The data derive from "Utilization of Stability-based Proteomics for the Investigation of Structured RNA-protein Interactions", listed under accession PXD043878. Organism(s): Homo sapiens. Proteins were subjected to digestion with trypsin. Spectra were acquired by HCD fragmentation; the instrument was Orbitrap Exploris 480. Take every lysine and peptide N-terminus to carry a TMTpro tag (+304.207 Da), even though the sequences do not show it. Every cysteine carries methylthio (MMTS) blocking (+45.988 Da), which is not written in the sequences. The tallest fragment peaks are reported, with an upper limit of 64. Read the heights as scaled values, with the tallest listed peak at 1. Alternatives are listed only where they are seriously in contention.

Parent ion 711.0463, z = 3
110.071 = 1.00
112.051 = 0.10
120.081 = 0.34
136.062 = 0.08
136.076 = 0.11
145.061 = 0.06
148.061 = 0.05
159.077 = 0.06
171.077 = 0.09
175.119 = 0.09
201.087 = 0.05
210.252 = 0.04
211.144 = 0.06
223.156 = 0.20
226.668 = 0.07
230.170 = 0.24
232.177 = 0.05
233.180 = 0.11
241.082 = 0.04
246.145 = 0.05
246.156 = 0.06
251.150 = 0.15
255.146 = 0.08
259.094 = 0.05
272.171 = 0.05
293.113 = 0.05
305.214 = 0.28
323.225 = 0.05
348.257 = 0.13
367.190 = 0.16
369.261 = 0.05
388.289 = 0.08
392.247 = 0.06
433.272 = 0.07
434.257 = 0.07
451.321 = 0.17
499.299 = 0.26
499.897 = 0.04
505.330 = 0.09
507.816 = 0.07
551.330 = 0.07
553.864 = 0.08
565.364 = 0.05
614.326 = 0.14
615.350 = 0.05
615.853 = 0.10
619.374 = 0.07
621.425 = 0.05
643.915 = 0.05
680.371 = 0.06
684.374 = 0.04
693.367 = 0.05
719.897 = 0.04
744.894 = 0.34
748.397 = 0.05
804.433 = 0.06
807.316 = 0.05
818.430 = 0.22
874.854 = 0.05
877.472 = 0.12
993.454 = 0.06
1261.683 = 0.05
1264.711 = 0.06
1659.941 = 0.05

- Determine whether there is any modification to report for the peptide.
  No, none to report.

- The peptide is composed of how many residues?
  Residues: 12.

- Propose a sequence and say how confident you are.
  {"NYKSEEEFIHIN": "confident"}

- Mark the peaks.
  110.071 -> imm. H; 744.894 -> b7++; 120.081 -> imm. F; 305.214 -> whole tag; 499.299 -> b3-NH3++; 818.430 -> b8++; 136.076 -> imm. Y; 615.853 -> b5++; 507.816 -> b3++; 551.330 -> b4++; 680.371 -> b6++; 246.145 -> y2+